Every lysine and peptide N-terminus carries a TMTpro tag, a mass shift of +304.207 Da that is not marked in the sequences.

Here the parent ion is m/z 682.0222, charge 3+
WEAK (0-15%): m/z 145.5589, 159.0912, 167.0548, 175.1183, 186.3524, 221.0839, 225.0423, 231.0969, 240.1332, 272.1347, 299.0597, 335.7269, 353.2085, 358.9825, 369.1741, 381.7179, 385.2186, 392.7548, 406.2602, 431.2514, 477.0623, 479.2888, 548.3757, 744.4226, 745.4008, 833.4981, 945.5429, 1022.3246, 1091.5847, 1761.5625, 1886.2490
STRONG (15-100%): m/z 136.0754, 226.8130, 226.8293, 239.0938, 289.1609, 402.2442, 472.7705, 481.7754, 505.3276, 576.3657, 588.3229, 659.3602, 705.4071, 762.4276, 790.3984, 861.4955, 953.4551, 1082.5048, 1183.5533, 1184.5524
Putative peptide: TVAEGVTEYMAWLNR
P(correct): 99%
Molecular formula: C85[13C]7H143N21[15N]2O27S | Theoretical neutral mass: 2043.0420 Da | Matched intensity: 65% | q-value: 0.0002 | Precursor neutral mass: 2043.045 Da | Stretches of unproven order: none
Assignments: immonium Y at 136.0754 | immonium W at 159.0912 | y_1 at 175.1183 | internal-TE at 231.0969 | y_2-NH3 at 272.1347 | y_2 at 289.1609 | y_3-NH3 at 385.2186 | y_3 at 402.2442 | b_1 at 406.2602 | b_2 at 505.3276 | a_3 at 548.3757 | b_3 at 576.3657 | y_4 at 588.3229 | y_5 at 659.3602 | b_4 at 705.4071 | b_5-H2O at 744.4226 | b_5 at 762.4276 | y_6 at 790.3984 | a_6 at 833.4981 | b_6 at 861.4955 | y_7 at 953.4551 | y_8 at 1082.5048 | b_8 at 1091.5847 | y_9 at 1183.5533 | y_9 isotope at 1184.5524

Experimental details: The proteins had been digested by trypsin. For these measurements the instrument was Orbitrap Fusion Lumos.